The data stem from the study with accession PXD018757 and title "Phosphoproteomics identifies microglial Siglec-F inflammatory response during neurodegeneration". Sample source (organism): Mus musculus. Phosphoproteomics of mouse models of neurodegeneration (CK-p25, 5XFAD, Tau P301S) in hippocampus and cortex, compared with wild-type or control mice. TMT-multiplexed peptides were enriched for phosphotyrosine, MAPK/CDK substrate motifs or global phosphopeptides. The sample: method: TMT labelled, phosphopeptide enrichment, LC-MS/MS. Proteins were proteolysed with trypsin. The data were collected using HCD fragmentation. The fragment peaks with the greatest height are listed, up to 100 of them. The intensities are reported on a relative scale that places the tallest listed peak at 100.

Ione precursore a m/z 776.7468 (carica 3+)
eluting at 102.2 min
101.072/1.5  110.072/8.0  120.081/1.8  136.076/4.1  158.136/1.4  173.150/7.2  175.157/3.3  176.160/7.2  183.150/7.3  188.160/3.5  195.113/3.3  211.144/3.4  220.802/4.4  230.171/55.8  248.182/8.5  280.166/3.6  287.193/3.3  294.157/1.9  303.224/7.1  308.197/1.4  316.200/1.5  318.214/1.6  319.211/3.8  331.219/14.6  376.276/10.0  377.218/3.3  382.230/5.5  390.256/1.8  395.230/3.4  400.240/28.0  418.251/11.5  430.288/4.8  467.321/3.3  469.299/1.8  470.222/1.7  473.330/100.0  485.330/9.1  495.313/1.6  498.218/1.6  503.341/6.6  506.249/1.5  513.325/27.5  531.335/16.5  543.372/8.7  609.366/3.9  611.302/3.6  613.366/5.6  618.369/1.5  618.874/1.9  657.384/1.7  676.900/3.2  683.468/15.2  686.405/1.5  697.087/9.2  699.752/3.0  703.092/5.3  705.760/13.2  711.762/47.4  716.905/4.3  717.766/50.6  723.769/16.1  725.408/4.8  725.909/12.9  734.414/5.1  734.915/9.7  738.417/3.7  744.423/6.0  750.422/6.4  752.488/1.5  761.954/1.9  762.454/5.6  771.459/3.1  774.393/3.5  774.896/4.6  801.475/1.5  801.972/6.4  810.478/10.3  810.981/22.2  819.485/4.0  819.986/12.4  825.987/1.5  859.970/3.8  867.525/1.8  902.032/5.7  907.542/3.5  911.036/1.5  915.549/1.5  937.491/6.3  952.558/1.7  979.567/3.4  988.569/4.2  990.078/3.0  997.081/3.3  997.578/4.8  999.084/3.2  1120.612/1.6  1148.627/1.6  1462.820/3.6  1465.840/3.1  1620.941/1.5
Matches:
* (+229.16)-TS(+79.97)LPPISPGRYS(+79.97)PIPK(+229.16) (60%)
* (+229.16)-TSLPPIS(+79.97)PGRYS(+79.97)PIPK(+229.16) (35%)
Source protein: Disks large homolog 2 (Dlg2, Q91XM9) | Protein positions: 317-332 | Organism: Mus musculus | Neutral mass: 2327.219 Da
Matched peaks, assuming the first: [(136.076, "imm. Y"), (230.171, "tag ion"), (303.224, "a1"), (308.197, "int(LPP)"), (331.219, "b1"), (376.276, "y1"), (395.230, "int(PPIS)"), (400.240, "b2-H3PO4"), (470.222, "a2"), (473.330, "y2"), (498.218, "b2"), (513.325, "b3-H3PO4"), (609.366, "b10-H3PO4(2+)"), (611.302, "b3"), (613.366, "y9-H3PO4(2+)"), (683.468, "y4"), (752.488, "y5-H3PO4"), (761.954, "y12-H3PO4(2+)"), (774.393, "b12-H3PO4(2+)"), (774.896, "b12-H3PO4(2+) isotope"), (810.478, "y13-H3PO4(2+)"), (907.542, "b7-H3PO4"), (915.549, "y6-H3PO4")]